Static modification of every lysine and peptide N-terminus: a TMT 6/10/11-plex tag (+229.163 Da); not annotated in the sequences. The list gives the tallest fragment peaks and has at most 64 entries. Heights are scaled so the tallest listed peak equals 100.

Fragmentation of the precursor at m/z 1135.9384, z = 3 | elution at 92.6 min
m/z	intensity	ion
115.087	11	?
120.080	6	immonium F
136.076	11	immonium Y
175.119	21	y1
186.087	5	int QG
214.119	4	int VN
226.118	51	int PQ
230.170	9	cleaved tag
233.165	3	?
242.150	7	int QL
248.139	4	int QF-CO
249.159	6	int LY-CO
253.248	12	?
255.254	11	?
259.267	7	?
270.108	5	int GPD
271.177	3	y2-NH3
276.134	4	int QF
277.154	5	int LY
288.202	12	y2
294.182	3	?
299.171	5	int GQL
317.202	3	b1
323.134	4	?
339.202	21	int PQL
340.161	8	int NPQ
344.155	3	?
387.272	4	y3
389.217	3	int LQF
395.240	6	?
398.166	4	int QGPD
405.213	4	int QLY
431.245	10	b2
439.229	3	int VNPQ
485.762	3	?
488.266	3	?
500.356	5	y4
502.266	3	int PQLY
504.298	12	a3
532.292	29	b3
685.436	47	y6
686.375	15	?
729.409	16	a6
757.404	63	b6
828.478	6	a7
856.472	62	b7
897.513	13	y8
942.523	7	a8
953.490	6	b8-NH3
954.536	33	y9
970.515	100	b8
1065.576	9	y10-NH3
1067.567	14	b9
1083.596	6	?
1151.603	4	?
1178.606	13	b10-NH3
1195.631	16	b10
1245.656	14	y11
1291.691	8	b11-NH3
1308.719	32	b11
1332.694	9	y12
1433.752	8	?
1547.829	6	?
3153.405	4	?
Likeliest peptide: SNTPGAVNPQLYLQFLTSYQGPDGQLVLR (confidence 99%)
Elemental formula: C151[13C]4H242N39[15N]O46
Calculated monoisotopic mass: 3404.7931 Da
Error: +0.1 ppm
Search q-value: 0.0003
Organism: Pisum sativum
Neutral mass: 3404.793 Da

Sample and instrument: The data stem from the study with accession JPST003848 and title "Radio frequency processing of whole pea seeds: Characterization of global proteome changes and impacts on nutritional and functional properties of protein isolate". Sample: Lathyrus oleraceus subsp. oleraceus. enzyme=trypsin. Data acquired on Q Exactive.